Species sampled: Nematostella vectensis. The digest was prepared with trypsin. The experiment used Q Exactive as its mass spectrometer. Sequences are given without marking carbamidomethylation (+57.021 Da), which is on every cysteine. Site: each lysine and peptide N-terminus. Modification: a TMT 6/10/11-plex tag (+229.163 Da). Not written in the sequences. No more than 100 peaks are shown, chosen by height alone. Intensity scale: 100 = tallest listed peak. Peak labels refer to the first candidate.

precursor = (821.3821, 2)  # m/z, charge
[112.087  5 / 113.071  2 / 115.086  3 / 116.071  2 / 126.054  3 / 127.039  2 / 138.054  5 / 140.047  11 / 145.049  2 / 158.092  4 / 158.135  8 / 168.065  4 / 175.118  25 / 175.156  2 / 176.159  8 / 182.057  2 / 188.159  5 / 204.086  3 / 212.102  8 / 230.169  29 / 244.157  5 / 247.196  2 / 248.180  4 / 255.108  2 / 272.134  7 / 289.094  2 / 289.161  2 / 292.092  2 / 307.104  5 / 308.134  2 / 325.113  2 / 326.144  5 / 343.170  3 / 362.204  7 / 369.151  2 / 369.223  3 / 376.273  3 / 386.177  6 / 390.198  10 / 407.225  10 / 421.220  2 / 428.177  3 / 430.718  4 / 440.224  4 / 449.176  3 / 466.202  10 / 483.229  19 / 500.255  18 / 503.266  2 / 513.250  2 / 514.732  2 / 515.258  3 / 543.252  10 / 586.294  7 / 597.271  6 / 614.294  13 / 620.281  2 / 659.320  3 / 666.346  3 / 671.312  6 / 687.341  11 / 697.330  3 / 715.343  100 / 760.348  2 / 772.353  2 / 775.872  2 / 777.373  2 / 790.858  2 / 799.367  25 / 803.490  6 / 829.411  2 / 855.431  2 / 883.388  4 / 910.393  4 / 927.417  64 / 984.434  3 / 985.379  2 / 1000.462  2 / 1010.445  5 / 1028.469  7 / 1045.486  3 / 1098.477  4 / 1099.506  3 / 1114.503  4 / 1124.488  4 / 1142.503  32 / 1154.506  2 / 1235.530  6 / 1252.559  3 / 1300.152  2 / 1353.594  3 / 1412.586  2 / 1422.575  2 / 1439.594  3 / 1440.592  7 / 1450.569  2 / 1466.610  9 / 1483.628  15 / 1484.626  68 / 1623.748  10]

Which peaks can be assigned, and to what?
immonium R-NH3 = 112.087 | y1-NH3 = 158.092 | y1 = 175.118 | NP internal = 212.102 | whole tag = 230.169 | y2-NH3 = 272.134 | y2 = 289.161 | H(+15.99)AT-H2O internal = 308.134 | H(+15.99)AT internal = 326.144 | a1 = 362.204 | y3-NH3 = 386.177 | b1 = 390.198 | PDTN internal = 428.177 | y4-NH3 = 483.229 | y4 = 500.255 | b7++ = 514.732 | a2 = 515.258 | b2 = 543.252 | a3 = 586.294 | y5-NH3 = 597.271 | b3 = 614.294 | b9++ = 620.281 | a4 = 687.341 | b4-H2O = 697.330 | b4 = 715.343 | y8-NH3 = 910.393 | b6 = 927.417 | a7 = 1000.462 | b7-H2O = 1010.445 | b7 = 1028.469 | y10 = 1099.506 | a8 = 1114.503 | b8-H2O = 1124.488 | b8 = 1142.503 | y11-NH3 = 1235.530 | y11 = 1252.559 | b10 = 1353.594

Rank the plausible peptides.
#1 CH(+15.99)ATPDTNPNNR: 0.85